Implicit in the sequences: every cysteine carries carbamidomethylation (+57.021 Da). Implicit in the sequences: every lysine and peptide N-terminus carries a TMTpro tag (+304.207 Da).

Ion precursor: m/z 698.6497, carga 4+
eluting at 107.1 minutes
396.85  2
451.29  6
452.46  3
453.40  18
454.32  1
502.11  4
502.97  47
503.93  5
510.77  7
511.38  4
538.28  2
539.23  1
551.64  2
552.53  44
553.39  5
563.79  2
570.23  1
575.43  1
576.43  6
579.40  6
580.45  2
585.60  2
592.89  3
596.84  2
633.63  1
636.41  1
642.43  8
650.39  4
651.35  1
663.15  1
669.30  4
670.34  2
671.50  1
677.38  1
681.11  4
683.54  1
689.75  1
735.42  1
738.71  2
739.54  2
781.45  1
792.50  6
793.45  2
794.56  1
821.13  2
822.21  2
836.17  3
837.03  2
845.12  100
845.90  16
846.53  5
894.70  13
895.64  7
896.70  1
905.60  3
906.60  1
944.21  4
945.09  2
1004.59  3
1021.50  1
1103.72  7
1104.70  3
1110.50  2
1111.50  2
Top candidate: AFLVGIVVPDPEVMPSWAQK
Probability: 0.99
Monoisotopic mass: 2790.5639 Da
Precursor mass error: +2.1 ppm
Matched intensity: 71%
Bond coverage: 9 of 19
Protein: Long-chain-fatty-acid--CoA ligase 6 (ACSL6, Q9UKU0)
Residues: 595-614
Taxon: Homo sapiens
Measured neutral mass: 2790.570 Da
Order not fixed by the main ion series: A1-G5, P9-V13, P15-W17
Assigned peaks: [(451.29, "y(1)"), (453.40, "b(6)++ or y(5)-H2O++"), (502.97, "b(7)++"), (510.77, "y(6)++"), (552.53, "b(8)++"), (576.43, "y(7)++"), (579.40, "y(2)"), (580.45, "y(2) isotope"), (650.39, "y(3)"), (651.35, "y(3) isotope"), (792.50, "b(5)"), (793.45, "b(5) isotope"), (845.12, "y(12)++"), (894.70, "y(13)++"), (905.60, "b(6)"), (906.60, "b(6) isotope"), (944.21, "y(14)++"), (1004.59, "b(7)"), (1103.72, "b(8)"), (1104.70, "b(8) isotope")]

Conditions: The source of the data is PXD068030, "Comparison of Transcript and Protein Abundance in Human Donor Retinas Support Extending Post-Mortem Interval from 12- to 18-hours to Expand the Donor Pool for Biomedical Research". Taxon: Homo sapiens. Recorded for this sample: material: retina (macular punch inferior to fovea); mixed in multiplex: post-mortem interval 12 h and 18 h, 7 donors; fraction: high pH fraction 35% acetonitrile. The proteins were cleaved with trypsin. The peptide ions were fragmented by CID; the mass spectrometer was Orbitrap Eclipse. Fragment m/z values are accurate only to about 0.5.